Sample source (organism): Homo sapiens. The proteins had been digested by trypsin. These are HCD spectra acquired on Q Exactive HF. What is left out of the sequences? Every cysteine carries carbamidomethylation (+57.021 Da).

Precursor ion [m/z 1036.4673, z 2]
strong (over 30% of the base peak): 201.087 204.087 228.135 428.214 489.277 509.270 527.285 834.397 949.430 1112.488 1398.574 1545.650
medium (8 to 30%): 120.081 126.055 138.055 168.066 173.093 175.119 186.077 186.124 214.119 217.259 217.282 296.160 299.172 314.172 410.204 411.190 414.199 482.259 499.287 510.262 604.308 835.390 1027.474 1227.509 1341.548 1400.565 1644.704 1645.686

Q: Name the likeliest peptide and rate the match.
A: EALNVFGNDYDTEDGTGVR
Certainty: 0.99

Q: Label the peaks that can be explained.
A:
y1: 175.119
y5: 489.277
y6: 604.308
y8: 834.397
y9: 949.430
y10: 1112.488
y11: 1227.509
y12: 1341.548
y13: 1398.574
y14: 1545.650
y15: 1644.704
b2: 201.087
b3: 314.172
b4: 428.214
b5: 527.285
b3-H2O: 296.160
b4-H2O: 410.204
b4-NH3: 411.190
b5-H2O: 509.270
b5-NH3: 510.262
a2: 173.093
a5: 499.287
precursor-H2O^2: 1027.474
internal NV-CO: 186.124
internal NV: 214.119
internal LN: 228.135
internal ALN: 299.172
immonium F: 120.081

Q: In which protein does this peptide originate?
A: UDP-glucose 4-epimerase (GALE, Q14376), residues 221 to 239.

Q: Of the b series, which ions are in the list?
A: b2, b3, b4 and b5.

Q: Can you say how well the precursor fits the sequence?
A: Since the calculated m/z is 1036.4638, the error works out to +3.4 ppm.

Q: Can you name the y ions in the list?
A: y1, y5, y6, y8, y9, y10, y11, y12, y13, y14 and y15.